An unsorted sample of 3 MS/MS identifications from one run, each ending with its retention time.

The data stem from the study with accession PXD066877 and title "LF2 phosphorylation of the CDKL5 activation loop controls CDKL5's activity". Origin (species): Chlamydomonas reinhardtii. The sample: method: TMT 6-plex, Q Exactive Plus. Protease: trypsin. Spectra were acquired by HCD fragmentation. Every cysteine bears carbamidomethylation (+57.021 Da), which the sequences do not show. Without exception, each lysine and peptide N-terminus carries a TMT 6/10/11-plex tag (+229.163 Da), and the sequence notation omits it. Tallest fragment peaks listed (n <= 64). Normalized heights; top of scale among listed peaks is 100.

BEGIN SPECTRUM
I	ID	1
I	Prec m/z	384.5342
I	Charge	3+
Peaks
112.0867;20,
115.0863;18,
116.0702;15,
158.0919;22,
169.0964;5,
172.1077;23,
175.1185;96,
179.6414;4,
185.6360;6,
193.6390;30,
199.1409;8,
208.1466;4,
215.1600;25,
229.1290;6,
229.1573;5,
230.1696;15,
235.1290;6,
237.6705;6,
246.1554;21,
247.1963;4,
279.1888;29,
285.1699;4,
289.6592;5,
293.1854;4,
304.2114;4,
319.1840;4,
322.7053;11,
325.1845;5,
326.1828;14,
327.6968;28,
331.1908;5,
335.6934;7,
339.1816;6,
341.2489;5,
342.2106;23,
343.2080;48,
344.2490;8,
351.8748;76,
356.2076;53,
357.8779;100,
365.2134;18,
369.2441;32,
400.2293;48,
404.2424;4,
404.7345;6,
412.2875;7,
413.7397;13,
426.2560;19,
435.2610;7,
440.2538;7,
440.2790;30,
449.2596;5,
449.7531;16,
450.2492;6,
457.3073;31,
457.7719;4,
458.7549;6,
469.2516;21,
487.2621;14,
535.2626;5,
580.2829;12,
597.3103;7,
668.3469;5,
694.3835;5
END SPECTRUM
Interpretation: RAQS[Phospho]GPAR, probability 99%
Peak assignments: 112.0867 (imm R-17), 158.0919 (y1-17), 169.0964 (int(PA)), 172.1077 (y3^2), 175.1185 (y1), 193.6390 (b1^2), 229.1290 (y2-17), 229.1573 (b2^2), 230.1696 (whole tag), 235.1290 (y5-98^2), 246.1554 (y2), 293.1854 (b3^2), 326.1828 (y3-17), 327.6968 (b4-98^2), 343.2080 (y3), 351.8748 (precursor-98^3), 356.2076 (b5-98^2), 400.2293 (y4), 404.7345 (b6-98^2), 440.2538 (b7-98^2), 440.2790 (b2-17), 457.3073 (b2), 469.2516 (y5-98), 597.3103 (y6-98), 668.3469 (y7-98)
Elution time: 36.3 minutes

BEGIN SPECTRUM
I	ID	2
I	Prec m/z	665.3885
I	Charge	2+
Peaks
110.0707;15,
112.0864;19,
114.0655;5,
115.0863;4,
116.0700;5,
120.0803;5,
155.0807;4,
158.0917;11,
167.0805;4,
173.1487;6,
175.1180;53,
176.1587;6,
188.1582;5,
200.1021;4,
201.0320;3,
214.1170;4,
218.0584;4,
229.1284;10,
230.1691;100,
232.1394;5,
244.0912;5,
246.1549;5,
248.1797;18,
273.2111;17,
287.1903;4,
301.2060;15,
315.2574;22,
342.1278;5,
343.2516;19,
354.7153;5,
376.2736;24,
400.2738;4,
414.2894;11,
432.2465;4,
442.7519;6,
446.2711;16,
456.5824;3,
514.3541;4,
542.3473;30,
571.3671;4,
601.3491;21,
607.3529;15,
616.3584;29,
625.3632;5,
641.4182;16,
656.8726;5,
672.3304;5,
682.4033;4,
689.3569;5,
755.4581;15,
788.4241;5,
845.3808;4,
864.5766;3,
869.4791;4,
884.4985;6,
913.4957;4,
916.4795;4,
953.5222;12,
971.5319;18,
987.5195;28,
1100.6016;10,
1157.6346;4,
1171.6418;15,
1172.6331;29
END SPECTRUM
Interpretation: LAQVNESIAR, probability 99%
Peak assignments: 112.0864 (imm R-17), 158.0917 (y1-17), 175.1180 (y1), 229.1284 (y2-17), 230.1691 (whole tag), 246.1549 (y2), 315.2574 (a1), 343.2516 (b1), 414.2894 (b2), 446.2711 (y4), 514.3541 (a3), 542.3473 (b3), 641.4182 (b4), 656.8726 (precursor-17^2), 672.3304 (y6-17), 689.3569 (y6), 755.4581 (b5), 788.4241 (y7), 884.4985 (b6), 916.4795 (y8), 953.5222 (b7-18), 971.5319 (b7), 987.5195 (y9)
Elution time: 138.7 minutes

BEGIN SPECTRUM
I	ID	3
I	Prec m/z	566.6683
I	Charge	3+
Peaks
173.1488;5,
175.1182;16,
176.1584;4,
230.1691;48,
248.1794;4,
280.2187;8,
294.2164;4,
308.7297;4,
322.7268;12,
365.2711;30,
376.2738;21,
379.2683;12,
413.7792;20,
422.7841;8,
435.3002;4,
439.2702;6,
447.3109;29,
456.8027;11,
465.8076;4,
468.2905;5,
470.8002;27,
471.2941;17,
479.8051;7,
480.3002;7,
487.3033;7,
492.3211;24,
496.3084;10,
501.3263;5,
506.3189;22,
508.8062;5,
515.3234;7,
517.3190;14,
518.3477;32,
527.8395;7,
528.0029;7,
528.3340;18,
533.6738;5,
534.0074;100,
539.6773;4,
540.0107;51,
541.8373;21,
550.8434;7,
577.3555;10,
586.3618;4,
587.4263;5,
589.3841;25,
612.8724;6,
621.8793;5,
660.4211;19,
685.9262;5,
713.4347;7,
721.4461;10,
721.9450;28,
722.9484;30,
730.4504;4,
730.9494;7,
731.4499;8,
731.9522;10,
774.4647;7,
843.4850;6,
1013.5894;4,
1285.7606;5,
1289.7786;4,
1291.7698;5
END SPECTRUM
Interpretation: KGLS[Phospho]NAAAAK, probability 99%
Peak assignments: 230.1691 (whole tag), 294.2164 (b1^2), 322.7268 (b2^2), 376.2738 (y1), 379.2683 (b3^2), 413.7792 (b4-98^2), 447.3109 (y2), 470.8002 (b5-98^2), 501.3263 (y3-17), 506.3189 (b6-98^2), 518.3477 (y3), 534.0074 (precursor-98^3), 541.8373 (b7-98^2), 577.3555 (b8-98^2), 587.4263 (b1), 589.3841 (y4), 612.8724 (b9-98^2), 660.4211 (y5), 774.4647 (y6), 843.4850 (y7-98), 1013.5894 (y9-98)
Elution time: 129.2 minutes